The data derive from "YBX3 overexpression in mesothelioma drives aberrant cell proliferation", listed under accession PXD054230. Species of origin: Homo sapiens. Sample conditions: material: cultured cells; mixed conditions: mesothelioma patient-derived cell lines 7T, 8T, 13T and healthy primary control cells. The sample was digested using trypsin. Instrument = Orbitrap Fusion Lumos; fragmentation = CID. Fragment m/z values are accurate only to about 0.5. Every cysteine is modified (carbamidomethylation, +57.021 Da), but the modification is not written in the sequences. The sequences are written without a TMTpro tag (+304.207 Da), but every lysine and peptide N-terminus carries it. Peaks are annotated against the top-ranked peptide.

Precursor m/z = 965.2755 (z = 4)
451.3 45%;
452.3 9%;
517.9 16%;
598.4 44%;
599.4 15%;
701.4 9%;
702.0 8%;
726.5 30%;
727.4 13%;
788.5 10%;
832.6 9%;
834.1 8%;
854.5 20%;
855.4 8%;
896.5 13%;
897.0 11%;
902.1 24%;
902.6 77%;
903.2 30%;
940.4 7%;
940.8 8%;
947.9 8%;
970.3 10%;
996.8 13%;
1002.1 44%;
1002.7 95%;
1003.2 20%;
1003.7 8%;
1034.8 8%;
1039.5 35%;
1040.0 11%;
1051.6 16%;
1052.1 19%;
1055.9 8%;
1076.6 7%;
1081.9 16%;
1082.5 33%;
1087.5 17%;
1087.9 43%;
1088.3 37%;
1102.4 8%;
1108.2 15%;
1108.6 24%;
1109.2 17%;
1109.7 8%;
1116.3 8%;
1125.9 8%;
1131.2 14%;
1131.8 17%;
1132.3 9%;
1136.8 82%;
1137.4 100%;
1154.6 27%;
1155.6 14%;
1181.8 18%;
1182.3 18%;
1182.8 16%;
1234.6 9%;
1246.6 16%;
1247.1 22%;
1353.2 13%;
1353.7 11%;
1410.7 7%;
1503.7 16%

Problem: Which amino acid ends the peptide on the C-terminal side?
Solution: Lysine [K].

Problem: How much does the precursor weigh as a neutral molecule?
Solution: The value is 3857.073 Da, the product of (m/z − 1.00728) and 4.

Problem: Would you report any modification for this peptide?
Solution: None.

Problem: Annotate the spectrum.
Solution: y1 +K = 451.3, y2 +F = 598.4, y3 +Q = 726.5, y4 +Q = 854.5, y6 +NA = 1039.5, y7 +D = 1154.6, b4 = 1034.8, b4++ = 517.9, b5 +P = 1131.8, b11++ = 832.6, b12++ +Q = 896.5, b13++ +F = 970.3, b14++ +Y = 1052.1, b15++ +L = 1108.6, b16++ +F = 1181.8, b17++ +E = 1246.6, b19++ +NV = 1353.2, b20++ +D = 1410.7, y1 isotope = 452.3, y2 isotope = 599.4, y3 isotope = 727.4, y4 isotope = 855.4, y7 isotope = 1155.6

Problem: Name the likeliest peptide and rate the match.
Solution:
#1 ALKLPSTGEGTQFYLFENVDNAQQFK 99%